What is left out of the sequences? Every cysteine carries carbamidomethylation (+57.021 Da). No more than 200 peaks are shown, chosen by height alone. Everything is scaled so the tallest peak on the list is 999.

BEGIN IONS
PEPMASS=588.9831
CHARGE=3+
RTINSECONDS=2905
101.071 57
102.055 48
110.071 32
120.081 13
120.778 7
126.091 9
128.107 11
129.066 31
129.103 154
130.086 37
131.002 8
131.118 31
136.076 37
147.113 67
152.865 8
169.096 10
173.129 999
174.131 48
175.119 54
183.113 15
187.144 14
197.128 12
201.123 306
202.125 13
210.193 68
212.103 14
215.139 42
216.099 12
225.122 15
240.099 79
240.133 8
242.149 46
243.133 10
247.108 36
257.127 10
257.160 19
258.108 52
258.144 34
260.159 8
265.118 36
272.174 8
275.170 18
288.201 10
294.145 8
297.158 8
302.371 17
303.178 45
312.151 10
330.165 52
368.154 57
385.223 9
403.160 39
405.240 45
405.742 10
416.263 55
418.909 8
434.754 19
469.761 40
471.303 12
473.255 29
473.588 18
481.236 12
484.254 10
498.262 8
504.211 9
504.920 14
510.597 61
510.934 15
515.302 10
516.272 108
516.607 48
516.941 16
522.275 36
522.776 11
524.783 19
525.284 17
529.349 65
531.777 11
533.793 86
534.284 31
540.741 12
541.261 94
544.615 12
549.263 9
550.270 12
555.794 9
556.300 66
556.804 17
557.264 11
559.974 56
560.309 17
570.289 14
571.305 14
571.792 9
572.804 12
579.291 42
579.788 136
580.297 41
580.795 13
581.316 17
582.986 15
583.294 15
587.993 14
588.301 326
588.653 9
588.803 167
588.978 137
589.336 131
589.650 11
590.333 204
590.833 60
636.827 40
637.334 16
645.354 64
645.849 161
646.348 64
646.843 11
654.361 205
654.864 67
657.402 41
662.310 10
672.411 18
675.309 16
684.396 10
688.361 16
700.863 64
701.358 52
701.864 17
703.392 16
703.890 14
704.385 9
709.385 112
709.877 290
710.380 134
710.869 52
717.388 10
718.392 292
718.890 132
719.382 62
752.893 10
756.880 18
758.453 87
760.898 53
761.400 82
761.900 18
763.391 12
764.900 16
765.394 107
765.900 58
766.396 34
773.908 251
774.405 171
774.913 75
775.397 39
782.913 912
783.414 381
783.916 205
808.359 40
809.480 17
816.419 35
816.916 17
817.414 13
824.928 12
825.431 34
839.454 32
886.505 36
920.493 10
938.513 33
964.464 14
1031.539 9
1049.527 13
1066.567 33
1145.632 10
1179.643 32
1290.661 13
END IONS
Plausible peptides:
1) SLEQQLQEHRLQQK 0.99
Modified residues: none | Calculated mass: 1763.9278 Da | Mass error: -0.2 ppm | Share of listed intensity explained: 61% | Bonds covered: 10 of 13 | Organism: Homo sapiens
Assigned peaks: 147.11 y1, 275.17 y2, 672.41 y5, 809.48 y6, 405.24 y6++, 938.51 y7, 469.76 y7++, 1066.57 y8, 533.79 y8++, 654.36 y10++, 718.39 y11++, 782.91 y12++, 522.28 y12+++, 839.45 y13++, 559.97 y13+++, 201.12 b2, 330.17 b3, 129.10 y1-H2O, 130.09 y1-NH3, 257.16 y2-H2O, 258.14 y2-NH3, 920.49 y7-H2O, 524.78 y8-H2O++, 645.35 y10-H2O++, 645.85 y10-NH3++, 709.39 y11-H2O++, 709.88 y11-NH3++, 773.91 y12-H2O++, 183.11 b2-H2O, 312.15 b3-H2O, 173.13 a2, 582.99 precursor-H2O+++, 588.98 precursor+++, 215.14 internal LE-CO, 225.12 internal LE-H2O, 240.10 internal EQ-H2O, 242.15 internal QL, 243.13 internal LE, 257.13 internal QQ, 258.11 internal EQ, 101.07 imm. Q, 102.06 imm. E, 110.07 imm. H, 174.13 a2 isotope, 202.13 b2 isotope, 405.74 y6++ isotope, 525.28 y8-H2O++ isotope, 560.31 y13+++ isotope, 646.35 y10-NH3++ isotope, 654.86 y10++ isotope, 710.38 y11-NH3++ isotope, 718.89 y11++ isotope, 774.41 y12-H2O++ isotope, 774.91 y12-H2O++ 2nd isotope, 783.41 y12++ isotope, 783.92 y12++ 2nd isotope

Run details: Sample origin: Homo sapiens. Conditions of this sample: material: cultured breast cancer cells. Enzyme: trypsin. For these spectra the fragmentation method was HCD.